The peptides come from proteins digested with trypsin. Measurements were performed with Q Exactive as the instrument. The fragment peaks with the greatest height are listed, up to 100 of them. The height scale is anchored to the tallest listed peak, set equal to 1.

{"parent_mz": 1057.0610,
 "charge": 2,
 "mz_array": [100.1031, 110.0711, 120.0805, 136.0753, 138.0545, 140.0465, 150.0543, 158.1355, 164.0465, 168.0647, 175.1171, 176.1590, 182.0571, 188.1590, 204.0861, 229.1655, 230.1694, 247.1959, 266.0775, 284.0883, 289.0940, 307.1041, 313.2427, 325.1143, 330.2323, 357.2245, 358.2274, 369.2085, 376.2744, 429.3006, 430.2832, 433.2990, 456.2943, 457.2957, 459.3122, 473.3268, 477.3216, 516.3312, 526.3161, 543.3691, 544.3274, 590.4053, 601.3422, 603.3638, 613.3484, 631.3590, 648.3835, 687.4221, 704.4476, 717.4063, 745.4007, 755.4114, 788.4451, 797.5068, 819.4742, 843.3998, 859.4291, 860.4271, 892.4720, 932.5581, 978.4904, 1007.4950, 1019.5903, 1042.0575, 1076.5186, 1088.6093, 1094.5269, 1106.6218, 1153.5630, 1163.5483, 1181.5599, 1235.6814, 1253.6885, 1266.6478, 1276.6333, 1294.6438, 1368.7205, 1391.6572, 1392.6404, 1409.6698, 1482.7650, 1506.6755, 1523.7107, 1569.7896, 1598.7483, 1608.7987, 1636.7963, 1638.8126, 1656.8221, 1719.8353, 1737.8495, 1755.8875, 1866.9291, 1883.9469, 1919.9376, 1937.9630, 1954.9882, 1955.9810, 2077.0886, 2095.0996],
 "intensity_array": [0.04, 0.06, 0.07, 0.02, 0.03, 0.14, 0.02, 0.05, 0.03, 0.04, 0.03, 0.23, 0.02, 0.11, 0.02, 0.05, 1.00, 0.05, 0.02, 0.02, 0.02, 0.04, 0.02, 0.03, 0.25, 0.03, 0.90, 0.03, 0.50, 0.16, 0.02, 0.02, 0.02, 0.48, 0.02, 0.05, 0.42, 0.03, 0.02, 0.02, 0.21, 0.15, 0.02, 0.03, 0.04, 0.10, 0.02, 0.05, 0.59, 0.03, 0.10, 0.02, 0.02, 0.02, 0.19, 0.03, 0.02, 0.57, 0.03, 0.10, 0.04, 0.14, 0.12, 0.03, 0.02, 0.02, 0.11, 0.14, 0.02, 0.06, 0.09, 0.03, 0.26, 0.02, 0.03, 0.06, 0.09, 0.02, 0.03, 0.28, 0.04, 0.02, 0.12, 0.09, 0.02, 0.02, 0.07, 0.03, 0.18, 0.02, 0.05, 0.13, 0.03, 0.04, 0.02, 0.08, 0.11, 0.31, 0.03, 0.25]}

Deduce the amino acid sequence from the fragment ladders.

Neutral mass 2112.107 Da (precursor m/z 1057.0610, 2+).

The y ions, taken from the C-terminus, build up from water plus a proton (19.018):
y1 376.2744: +357.2566 = K(+229.16)
y2 477.3216: +101.0472 = T
y3 590.4053: +113.0837 = L/I
y4 704.4476: +114.0423 = N
y5 819.4742: +115.0266 = D
y6 932.5581: +113.0839 = L/I
y7 1019.5903: +87.0322 = S
y8 1106.6218: +87.0315 = S
y9 1253.6885: +147.0667 = F
y10 1368.7205: +115.0320 = D
y11 1482.7650: +114.0445 = N
y12 1569.7896: +87.0246 = S
y13 1656.8221: +87.0325 = S
y14 1755.8875: +99.0654 = V
Whole peptide (MH+) minus the last y ion: 357.23 = Q with the terminal +229.16

The b series goes from the N-terminus, and its starting value is a proton (1.007):
b1 358.2274: +357.2201 = Q with the terminal +229.16
b2 457.2957: +99.0683 = V
b3 544.3274: +87.0317 = S
b4 631.3590: +87.0316 = S
b5 745.4007: +114.0417 = N
b6 860.4271: +115.0264 = D
b7 1007.4950: +147.0679 = F
b8 1094.5269: +87.0319 = S
b9 1181.5599: +87.0330 = S
b10 1294.6438: +113.0839 = L/I
b11 1409.6698: +115.0260 = D
b12 1523.7107: +114.0409 = N
b13 1636.7963: +113.0856 = L/I
b14 1737.8495: +101.0532 = T
Interval from the last b ion to the full peptide (MH+ less H2O): 357.25 = K(+229.16)

The match is the peptide (+229.16)-QVSSNDFSSLDNLTK(+229.16). Its calculated mass is 2112.110 Da. The ladders do not distinguish L from I.

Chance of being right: 99%
Assignments:
tag ion 230.1694
b1 358.2274
y4 704.4476
b6 860.4271
y1 376.2744
b2 457.2957
y2 477.3216
b11 1409.6698
y9 1253.6885
a1 330.2323
b3 544.3274
y5 819.4742
y13 1656.8221
a2 429.3006
y3 590.4053
y8 1106.6218
b7 1007.4950
y14 1755.8875
b12 1523.7107
y7 1019.5903
b8 1094.5269
b5 745.4007
b4 631.3590
y6 932.5581
y12 1569.7896
b9 1181.5599
y10 1368.7205
b13 1636.7963
immonium F 120.0805
b9-H2O 1163.5483
b10 1294.6438
y4-NH3 687.4221
b14 1737.8495
y11 1482.7650
b4-H2O 613.3484
y13-H2O 1638.8126
a4 603.3638
b6-NH3 843.3998
b11-NH3 1392.6404
a3 516.3312
b10-H2O 1276.6333
y9-H2O 1235.6814
a5 717.4063
b3-H2O 526.3161
b14-H2O 1719.8353
a10 1266.6478
a13 1608.7987
b11-H2O 1391.6572
b8-H2O 1076.5186
a9 1153.5630
b12-NH3 1506.6755
y2-H2O 459.3122
y8-H2O 1088.6093